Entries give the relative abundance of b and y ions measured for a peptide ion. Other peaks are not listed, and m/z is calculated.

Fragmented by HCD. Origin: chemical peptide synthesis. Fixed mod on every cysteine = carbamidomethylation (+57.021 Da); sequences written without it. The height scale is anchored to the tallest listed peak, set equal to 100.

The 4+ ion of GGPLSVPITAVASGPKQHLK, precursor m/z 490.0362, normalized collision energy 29
115.050[2.0] = b2 | 147.113[6.0] = y1 |
212.103[7.0] = b3 | 260.197[4.0] = y2 |
325.187[4.0] = b4 | 404.245[1.0] = y7²⁺ |
412.219[4.0] = b5 | 412.907[2.0] = y12³⁺ |
447.761[6.0] = y8²⁺ | 482.952[21.0] = y14³⁺ |
483.280[34.0] = y9²⁺ | 511.287[15.0] = b6 |
525.314[2.0] = y4 | 532.814[30.0] = y10²⁺ |
568.333[32.0] = y11²⁺ | 608.340[6.0] = b7 |
615.031[1.0] = y18³⁺ | 618.857[100.0] = y12²⁺ |
675.399[11.0] = y13²⁺ | 723.925[17.0] = y14²⁺ |
750.462[3.0] = y6 | 807.484[5.0] = y7 |
816.975[1.0] = y16²⁺ | 894.516[7.0] = y8 |
965.553[8.0] = y9 | 1064.621[2.0] = y10

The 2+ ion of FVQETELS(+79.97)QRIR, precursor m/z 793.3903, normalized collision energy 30
175.119[100.0] = y1 | 247.144[60.0] = b2 |
288.203[56.0] = y2 | 375.203[96.0] = b3 |
504.245[38.0] = b4 | 572.363[59.0] = y4 |
739.361[36.0] = y5 | 1082.535[52.0] = y8

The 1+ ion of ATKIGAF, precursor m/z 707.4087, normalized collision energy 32
166.086[6.0] = y1 | 173.092[6.0] = b2 |
237.123[7.0] = y2 | 294.145[3.0] = y3 |
301.187[50.0] = b3 | 407.229[8.0] = y4 |
414.271[100.0] = b4 | 471.293[35.0] = b5 |
535.324[30.0] = y5 | 542.330[32.0] = b6 |
636.372[6.0] = y6